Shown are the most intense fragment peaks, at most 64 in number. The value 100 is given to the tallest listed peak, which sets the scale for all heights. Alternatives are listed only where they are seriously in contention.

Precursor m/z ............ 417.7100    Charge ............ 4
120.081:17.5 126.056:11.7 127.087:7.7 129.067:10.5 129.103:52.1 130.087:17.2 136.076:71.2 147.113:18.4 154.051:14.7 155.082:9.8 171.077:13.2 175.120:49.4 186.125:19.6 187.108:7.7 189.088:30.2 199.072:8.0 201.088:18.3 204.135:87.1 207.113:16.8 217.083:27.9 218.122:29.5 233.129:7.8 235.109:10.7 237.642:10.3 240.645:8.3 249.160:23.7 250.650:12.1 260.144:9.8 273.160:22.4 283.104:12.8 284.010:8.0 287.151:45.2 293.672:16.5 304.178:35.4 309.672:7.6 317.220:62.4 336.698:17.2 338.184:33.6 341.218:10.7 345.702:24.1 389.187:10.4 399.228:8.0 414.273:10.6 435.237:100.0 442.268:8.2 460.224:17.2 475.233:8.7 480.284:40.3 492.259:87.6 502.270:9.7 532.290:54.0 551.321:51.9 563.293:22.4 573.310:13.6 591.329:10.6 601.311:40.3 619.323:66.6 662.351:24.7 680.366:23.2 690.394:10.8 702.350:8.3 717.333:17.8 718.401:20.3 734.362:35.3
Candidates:
1) FRIDSVSEGNAGPYR (prob. 0.99)
Calculated monoisotopic mass: 1666.8063 Da | Precursor mass error: +2.7 ppm | Cleavages seen: 9 of 14 | Measured neutral mass: 1666.811 Da | Stretches of unproven order: F1-R2, I3-D4, V6-E8, G9-N10
What each peak is:
120.081:17.5(immonium F) 126.056:11.7(?) 127.087:7.7(int GP-28) 129.067:10.5(int AG) 129.103:52.1(?) 130.087:17.2(?) 136.076:71.2(immonium Y) 147.113:18.4(?) 154.051:14.7(?) 155.082:9.8(int GP) 171.077:13.2(?) 175.120:49.4(y1) 186.125:19.6(?) 187.108:7.7(int SV) 189.088:30.2(int SE-28) 199.072:8.0(int SE-18) 201.088:18.3(?) 204.135:87.1(?) 207.113:16.8(?) 217.083:27.9(int SE) 218.122:29.5(y3^2) 233.129:7.8(?) 235.109:10.7(?) 237.642:10.3(?) 240.645:8.3(?) 249.160:23.7(?) 250.650:12.1(?) 260.144:9.8(?) 273.160:22.4(?) 283.104:12.8(?) 284.010:8.0(?) 287.151:45.2(b2-17) 293.672:16.5(?) 304.178:35.4(b2) 309.672:7.6(?) 317.220:62.4(?) 336.698:17.2(?) 338.184:33.6(y2) 341.218:10.7(?) 345.702:24.1(?) 389.187:10.4(?) 399.228:8.0(?) 414.273:10.6(?) 435.237:100.0(y3) 442.268:8.2(?) 460.224:17.2(?) 475.233:8.7(y4-17) 480.284:40.3(?) 492.259:87.6(y4) 502.270:9.7(?) 532.290:54.0(b4) 551.321:51.9(?) 563.293:22.4(y5) 573.310:13.6(?) 591.329:10.6(a5) 601.311:40.3(b5-18) 619.323:66.6(b5) 662.351:24.7(?) 680.366:23.2(?) 690.394:10.8(?) 702.350:8.3(?) 717.333:17.8(y7-17) 718.401:20.3(?) 734.362:35.3(y7)

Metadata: The sample analysed here came from Homo sapiens. The technique used to fragment the peptides was HCD.